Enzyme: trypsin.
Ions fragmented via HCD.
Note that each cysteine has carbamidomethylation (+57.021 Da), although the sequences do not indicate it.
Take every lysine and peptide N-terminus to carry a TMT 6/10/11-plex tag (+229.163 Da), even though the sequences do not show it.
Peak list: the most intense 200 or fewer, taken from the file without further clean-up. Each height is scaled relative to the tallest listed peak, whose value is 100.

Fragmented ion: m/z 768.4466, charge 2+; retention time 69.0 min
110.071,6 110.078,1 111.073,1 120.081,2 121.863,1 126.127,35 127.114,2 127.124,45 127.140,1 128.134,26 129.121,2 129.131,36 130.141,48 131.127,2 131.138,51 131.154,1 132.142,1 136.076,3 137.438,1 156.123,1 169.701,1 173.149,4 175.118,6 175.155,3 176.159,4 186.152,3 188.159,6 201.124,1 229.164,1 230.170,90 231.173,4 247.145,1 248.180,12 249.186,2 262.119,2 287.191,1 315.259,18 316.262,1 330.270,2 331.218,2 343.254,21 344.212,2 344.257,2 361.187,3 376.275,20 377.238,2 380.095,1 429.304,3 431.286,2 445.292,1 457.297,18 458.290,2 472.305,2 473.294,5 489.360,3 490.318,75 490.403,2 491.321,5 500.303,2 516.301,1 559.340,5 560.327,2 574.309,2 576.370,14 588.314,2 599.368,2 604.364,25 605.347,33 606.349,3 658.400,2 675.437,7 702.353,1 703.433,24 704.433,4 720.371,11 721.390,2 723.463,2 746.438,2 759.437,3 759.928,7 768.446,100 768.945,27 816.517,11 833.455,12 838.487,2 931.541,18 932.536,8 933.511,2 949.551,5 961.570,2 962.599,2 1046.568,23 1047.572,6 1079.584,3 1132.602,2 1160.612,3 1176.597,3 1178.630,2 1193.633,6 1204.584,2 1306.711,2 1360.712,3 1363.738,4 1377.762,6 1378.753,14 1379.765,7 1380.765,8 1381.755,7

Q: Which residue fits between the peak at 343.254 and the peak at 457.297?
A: The distance between the peaks is 114.043, which fits the residue mass of asparagine (N), 114.043.

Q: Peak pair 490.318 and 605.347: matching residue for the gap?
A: Observed 115.029, residue mass 115.027, matched to asparagine (N) with deamidation.

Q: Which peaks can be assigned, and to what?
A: 376.28 (y1 +K), 490.32 (y2 +N), 605.35 (y3 +N[Deamidated]), 720.37 (y4 +D), 833.46 (y5 +I), 1079.58 (y7 +FV), 1193.63 (y8 +N), 343.25 (b1 +I), 457.30 (b2 +N), 604.36 (b3 +F), 703.43 (b4 +V), 816.52 (b5 +I), 931.54 (b6 +D), 1046.57 (b7 +N[Deamidated]), 1160.61 (b8 +N), 472.31 (y2-H2O), 473.29 (y2-NH3), 588.31 (y3-NH3), 1176.60 (y8-NH3), 315.26 (a1), 429.30 (a2), 576.37 (a3), 675.44 (a4), 759.44 (p-H2O²⁺), 759.93 (p-NH3²⁺), 768.45 (p²⁺), 247.15 (int FV), 262.12 (int NF), 361.19 (int NFV), 120.08 (imm F), 230.17 (whole tag), 126.13 (reporter), 127.12 (reporter), 128.13 (reporter), 129.13 (reporter), 130.14 (reporter), 131.14 (reporter), 132.14 (reporter+i), 231.17 (whole tag+i), 316.26 (a1+i), 344.26 (b1+i), 491.32 (y2+i), 606.35 (y3+i), 704.43 (b4+i), 768.95 (p²⁺+i), 1047.57 (b7+i)

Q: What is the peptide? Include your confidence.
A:
1. INFVIDN[Deamidated]NK (prob. 0.99)

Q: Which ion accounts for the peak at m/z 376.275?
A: m/z 376.275 represents y1, namely the last residue (K), charge 1+.

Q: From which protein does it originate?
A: Cold shock domain-containing protein E1 (CSDE1, O75534, Homo sapiens), residues 158 to 166 (not unique: other genes encoding it, 1).